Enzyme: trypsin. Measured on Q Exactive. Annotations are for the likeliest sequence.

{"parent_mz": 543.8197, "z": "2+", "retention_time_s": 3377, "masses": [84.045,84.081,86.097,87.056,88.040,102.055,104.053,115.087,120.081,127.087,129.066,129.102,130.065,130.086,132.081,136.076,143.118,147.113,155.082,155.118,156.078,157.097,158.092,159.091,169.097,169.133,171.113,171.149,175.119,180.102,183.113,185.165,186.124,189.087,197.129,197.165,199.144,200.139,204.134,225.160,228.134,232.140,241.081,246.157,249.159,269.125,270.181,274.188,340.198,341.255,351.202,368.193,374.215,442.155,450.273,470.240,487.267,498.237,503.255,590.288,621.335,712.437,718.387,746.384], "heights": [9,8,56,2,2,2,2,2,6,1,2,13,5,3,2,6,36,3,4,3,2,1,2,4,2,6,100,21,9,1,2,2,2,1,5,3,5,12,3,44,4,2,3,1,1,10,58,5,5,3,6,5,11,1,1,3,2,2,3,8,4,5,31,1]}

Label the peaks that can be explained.
84.081 is K-NH3 immonium, 87.056 is N immonium, 120.081 is F immonium, 127.087 is internal PG-CO, 129.102 is y1-H2O, 130.086 is y1-NH3, 143.118 is a2, 147.113 is y1, 155.082 is internal PG, 169.133 is internal VP-CO, 171.113 is b2, 171.149 is internal VV-CO, 186.124 is y2-H2O, 197.129 is internal VP, 199.144 is internal VV, 204.134 is y2, 269.125 is internal PGN, 270.181 is b3, 351.202 is y3, 368.193 is internal VPGN, 450.273 is y4, 621.335 is y6, 718.387 is y7

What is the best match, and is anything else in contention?
1. VAVVPGNVFGK (confidence 0.99)
Apparently also in the isolation window: EENSPVILGVSEGAAR [z=3] - 175.119 is y1, 246.157 is y2, 374.215 is y4, 503.255 is y5, 590.288 is y6, 746.384 is y8